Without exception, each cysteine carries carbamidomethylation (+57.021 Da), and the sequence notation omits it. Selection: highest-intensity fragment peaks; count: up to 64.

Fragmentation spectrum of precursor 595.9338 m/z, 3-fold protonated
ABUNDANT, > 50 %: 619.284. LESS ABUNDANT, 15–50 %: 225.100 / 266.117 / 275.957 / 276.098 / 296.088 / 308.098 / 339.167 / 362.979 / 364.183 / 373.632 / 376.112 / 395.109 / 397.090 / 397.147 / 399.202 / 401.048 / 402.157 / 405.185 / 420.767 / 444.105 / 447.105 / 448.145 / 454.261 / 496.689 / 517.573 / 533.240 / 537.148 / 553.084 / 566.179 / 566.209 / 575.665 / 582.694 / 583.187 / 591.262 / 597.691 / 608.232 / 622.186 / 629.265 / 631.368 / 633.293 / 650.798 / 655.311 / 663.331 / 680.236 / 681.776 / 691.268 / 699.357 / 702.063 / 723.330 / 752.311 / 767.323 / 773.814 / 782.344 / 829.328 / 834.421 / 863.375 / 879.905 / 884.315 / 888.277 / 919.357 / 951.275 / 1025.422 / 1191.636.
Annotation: none made
Putative peptide: not identified

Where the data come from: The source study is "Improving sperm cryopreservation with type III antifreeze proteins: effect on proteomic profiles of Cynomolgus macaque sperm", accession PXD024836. Sample conditions: organism: Macaca fascicularis; material: sperm. Peptides were generated by digestion with trypsin. Acquired on timsTOF Pro.